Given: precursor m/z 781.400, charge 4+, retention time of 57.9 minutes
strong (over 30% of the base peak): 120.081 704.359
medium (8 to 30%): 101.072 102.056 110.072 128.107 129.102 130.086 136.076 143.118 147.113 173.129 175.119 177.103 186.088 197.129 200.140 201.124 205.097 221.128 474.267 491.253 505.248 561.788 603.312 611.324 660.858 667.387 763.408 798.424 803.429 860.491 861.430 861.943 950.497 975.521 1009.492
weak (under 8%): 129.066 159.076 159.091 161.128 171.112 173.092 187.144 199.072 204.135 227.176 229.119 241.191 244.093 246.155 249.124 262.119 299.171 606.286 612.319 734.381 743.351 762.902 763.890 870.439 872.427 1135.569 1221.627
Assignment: (ac)-ATEQRPFHLVVFGASGFTGQFVTEEVAR [almost certain, 99%]
Monoisotopic mass: 3121.5621 Da; Bonds covered: 16 of 27; Protein match: Saccharopine dehydrogenase-like oxidoreductase (SCCPDH, Q8NBX0); Residues whose order the peaks leave open: A1-F7, F12-G13, S15-G16, F17-T18, G19-Q20, E25-V26
Peaks accounted for: 175.119: y1, 246.155: y2, 474.267: y4, 603.312: y5, 704.359: y6, 803.429: y7, 950.497: y8, 1135.569: y10, 872.427: b7, 1009.492: b8, 505.248: b8 2+, 561.788: b9 2+, 1221.627: b10, 611.324: b10 2+, 660.858: b11 2+, 762.902: b13 2+, 798.424: b14 2+, 870.439: b16 2+, 861.943: b16-NH3 2+, 129.066: internal GA, 143.118: internal VA-CO, 159.076: internal AS, 171.112: internal VA, 173.129: internal VT-CO, 177.103: internal FG-CO, 186.088: internal GQ, 201.124: internal VT, 205.097: internal FG, 221.128: internal FT-CO, 229.119: internal EV, 249.124: internal FT, 101.072: Q immonium, 102.056: E immonium, 110.072: H immonium, 120.081: F immonium, 763.408: b13 2+ 13C

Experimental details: Sample from Homo sapiens. Experimental condition: material: ejaculated spermatozoa. Digestion: trypsin. Peptides were fragmented with HCD.